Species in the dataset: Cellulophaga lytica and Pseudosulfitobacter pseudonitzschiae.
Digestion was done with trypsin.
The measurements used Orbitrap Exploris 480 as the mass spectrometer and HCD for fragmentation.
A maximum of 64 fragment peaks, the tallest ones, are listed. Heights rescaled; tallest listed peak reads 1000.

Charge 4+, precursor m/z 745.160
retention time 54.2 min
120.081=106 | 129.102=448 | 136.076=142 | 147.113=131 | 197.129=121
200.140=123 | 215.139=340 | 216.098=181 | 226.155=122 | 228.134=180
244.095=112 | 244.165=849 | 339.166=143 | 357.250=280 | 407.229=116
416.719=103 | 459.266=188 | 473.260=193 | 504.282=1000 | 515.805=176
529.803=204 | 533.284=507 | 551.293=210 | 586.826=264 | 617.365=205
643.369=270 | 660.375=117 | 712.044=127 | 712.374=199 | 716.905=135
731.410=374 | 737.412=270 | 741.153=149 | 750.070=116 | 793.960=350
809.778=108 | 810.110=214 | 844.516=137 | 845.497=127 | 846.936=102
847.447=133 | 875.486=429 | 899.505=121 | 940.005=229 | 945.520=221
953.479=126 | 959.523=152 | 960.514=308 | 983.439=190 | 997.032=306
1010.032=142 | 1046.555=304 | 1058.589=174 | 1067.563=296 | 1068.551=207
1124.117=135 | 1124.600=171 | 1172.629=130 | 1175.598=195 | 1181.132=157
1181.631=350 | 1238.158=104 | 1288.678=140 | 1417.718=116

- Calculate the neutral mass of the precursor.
  Taking the proton mass 1.00728 off the m/z and then multiplying by 4 gives 2976.611 Da.

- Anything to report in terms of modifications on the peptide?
  No, none to report.

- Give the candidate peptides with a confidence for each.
  DGIKHPPSLINIFKELESDLNIPYPK - near certain, 99%

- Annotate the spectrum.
  m/z 504.282: y4
m/z 244.165: y2
m/z 533.284: b5-H2O
m/z 129.102: y1-H2O
m/z 731.410: y6
m/z 1181.631: b21++ 13C
m/z 960.514: y16++
m/z 1046.555: y9
m/z 1067.563: b19++
m/z 643.369: b12++
m/z 586.826: b11++
m/z 945.520: b9
m/z 810.110: y21+++ 13C
m/z 551.293: b5
m/z 617.365: y5
m/z 529.803: b10++
m/z 712.374: b19+++ 13C
m/z 1175.598: y10
m/z 473.260: b9++
m/z 228.134: IN internal
m/z 1058.589: b10
m/z 1181.132: b21++
m/z 959.523: y8
m/z 136.076: imm(Y)
m/z 1288.678: y11
m/z 1124.117: b20++
m/z 716.905: b13++
m/z 147.113: y1
m/z 1172.629: b11
m/z 712.044: b19+++
m/z 200.140: IN-CO internal
m/z 226.155: y2-H2O
m/z 1417.718: y12
m/z 407.229: y3
m/z 809.778: y21+++
m/z 120.081: imm(F)
m/z 416.719: b8++
m/z 846.936: y14++